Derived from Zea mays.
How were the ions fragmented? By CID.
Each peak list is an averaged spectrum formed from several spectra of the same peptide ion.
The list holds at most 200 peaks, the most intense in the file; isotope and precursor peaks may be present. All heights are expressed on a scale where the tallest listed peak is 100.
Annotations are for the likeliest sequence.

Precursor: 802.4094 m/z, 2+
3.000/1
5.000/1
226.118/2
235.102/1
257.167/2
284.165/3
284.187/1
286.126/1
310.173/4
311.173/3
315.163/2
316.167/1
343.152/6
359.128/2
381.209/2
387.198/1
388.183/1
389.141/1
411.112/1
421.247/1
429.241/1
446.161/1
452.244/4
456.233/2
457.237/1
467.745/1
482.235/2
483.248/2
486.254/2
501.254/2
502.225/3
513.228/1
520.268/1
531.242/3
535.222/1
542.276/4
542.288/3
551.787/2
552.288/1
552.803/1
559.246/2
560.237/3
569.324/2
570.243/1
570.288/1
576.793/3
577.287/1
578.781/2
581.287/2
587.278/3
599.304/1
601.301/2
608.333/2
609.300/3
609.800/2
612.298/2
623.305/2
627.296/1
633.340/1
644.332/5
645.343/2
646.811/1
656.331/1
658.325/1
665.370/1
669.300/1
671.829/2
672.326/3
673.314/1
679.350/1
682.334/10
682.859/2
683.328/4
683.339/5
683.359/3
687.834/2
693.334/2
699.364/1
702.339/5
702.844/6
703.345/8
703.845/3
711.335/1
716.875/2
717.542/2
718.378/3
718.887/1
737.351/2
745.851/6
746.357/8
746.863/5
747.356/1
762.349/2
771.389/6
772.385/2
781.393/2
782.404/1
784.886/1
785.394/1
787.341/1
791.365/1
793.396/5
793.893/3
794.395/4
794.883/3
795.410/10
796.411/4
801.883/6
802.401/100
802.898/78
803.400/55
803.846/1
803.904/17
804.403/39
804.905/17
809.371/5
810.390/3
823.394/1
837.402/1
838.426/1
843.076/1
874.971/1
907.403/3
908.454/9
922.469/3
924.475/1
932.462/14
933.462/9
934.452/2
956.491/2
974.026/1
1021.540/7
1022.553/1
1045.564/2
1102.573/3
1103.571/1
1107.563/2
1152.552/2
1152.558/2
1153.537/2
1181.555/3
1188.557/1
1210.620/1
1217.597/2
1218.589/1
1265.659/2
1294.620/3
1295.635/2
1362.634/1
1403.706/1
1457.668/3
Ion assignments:
310.17  y2
359.13  internal WDG
381.21  y3
387.20  b3
389.14  internal SWD
421.25  internal GIHL
446.16  internal SWDG
452.24  y4
502.23  b4
531.24  a5
551.79  y10++
552.29  y10++ 13C
559.25  b5
576.79  b10++
577.29  b10++ 13C
581.29  y5
609.30  y11++
609.80  y11++ 13C
612.30  b11++
644.33  a6
645.34  a6 13C
672.33  b6
682.33  y6
683.33  y6 13C
683.34  y6 13C
693.33  y12-H2O++
702.34  y12++
702.84  y12++ 13C
703.35  y12++ 13C2
703.85  y12++ 13C3
737.35  y13-NH3++
745.85  y13++
746.36  y13++ 13C
746.86  y13++ 13C2
747.36  y13++ 13C3
781.39  a7
782.40  a7 13C
791.37  b7-H2O
793.40  parent-H2O++
793.89  parent-H2O++ 13C
794.40  parent-H2O++ 13C2
795.41  y7
796.41  y7 13C
802.40  parent++
802.90  parent++ 13C
803.40  parent++ 13C2
803.90  parent++ 13C3
809.37  b7
922.47  b8
932.46  y8
933.46  y8 13C
934.45  y8 13C2
1045.56  y9
1102.57  y10
1103.57  y10 13C
1152.56  b10
1217.60  y11
1218.59  y11 13C
1294.62  b12
1295.64  b12 13C
1403.71  y12
1457.67  b13
Interpretation: LSWDGIHLTEAAYK
Estimated confidence: secure, 99%
Mods: none; Molecular formula: C74H110N18O22; Calculated mass: 1602.8042 Da; Explained intensity: 67%; Bond coverage: 13 of 13